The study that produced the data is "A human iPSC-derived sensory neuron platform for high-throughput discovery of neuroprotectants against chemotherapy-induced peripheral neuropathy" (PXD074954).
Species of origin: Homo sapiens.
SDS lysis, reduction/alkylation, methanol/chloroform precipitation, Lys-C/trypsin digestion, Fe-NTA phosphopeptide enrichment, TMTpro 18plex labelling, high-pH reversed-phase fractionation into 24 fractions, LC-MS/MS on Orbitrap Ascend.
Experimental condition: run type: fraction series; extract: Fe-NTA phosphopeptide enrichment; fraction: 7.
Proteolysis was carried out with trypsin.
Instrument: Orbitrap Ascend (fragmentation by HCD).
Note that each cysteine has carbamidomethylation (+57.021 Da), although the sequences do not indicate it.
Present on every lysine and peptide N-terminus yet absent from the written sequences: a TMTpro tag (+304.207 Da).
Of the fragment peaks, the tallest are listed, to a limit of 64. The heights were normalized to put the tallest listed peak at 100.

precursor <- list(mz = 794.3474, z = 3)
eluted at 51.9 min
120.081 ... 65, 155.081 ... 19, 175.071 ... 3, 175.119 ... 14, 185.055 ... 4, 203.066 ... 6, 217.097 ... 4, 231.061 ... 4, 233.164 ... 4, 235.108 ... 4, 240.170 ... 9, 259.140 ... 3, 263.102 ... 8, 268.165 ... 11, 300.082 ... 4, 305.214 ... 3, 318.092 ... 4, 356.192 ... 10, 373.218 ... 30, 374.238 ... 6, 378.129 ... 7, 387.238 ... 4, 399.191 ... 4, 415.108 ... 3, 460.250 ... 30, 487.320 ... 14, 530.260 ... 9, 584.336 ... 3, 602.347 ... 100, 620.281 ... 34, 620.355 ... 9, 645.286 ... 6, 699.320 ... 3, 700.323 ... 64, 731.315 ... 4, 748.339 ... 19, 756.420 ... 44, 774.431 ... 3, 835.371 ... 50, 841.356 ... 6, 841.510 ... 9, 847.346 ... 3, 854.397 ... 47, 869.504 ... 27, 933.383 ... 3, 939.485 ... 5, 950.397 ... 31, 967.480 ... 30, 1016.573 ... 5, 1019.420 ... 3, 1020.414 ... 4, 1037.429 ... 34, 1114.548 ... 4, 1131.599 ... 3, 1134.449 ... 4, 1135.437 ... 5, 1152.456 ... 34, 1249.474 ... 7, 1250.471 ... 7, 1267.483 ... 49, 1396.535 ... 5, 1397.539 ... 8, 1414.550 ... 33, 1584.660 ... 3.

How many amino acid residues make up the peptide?
It contains 18 residues.

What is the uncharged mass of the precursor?
2380.020 Da = 3 × (m/z − 1.00728).

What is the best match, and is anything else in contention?
1. S[+79.9663]LDPGLFDDSDSQCSPTR | secure

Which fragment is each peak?
175.119: y1; 373.218: y3; 460.250: y4; 620.281: y5; 748.339: y6; 835.371: y7; 950.397: y8; 1037.429: y9; 1152.456: y10; 1267.483: y11; 1414.550: y12; 1584.660: y14; 841.356: y15^2; 700.323: b3; 854.397: b5; 967.480: b6; 1114.548: b7; 259.140: y2-NH3; 356.192: y3-NH3; 731.315: y6-NH3; 1019.420: y9-H2O; 1134.449: y10-H2O; 1135.437: y10-NH3; 1249.474: y11-H2O; 1396.535: y12-H2O; 487.320: b2-H3PO4; 602.347: b3-H3PO4; 756.420: b5-H3PO4; 869.504: b6-H3PO4; 1016.573: b7-H3PO4; 1131.599: b8-H3PO4; 939.485: a6; 155.081: int. PG; 175.071: int. DS-CO; 185.055: int. DS-H2O; 203.066: int. DS; 231.061: int. DD; 235.108: int. FD-CO; 263.102: int. FD; 268.165: int. PGL; 300.082: int. DDS-H2O; 318.092: int. DDS; 378.129: int. FDD; 530.260: int. PGLFD; 645.286: int. PGLFDD; 120.081: imm F; 305.214: cleaved tag; 1020.414: y9-H2O+i; 1250.471: y11-H2O+i

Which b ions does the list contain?
b3, b5, b6 and b7.

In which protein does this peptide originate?
Kazrin (KAZN, Q674X7), residues 400 to 417.

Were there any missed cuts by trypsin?
There are none.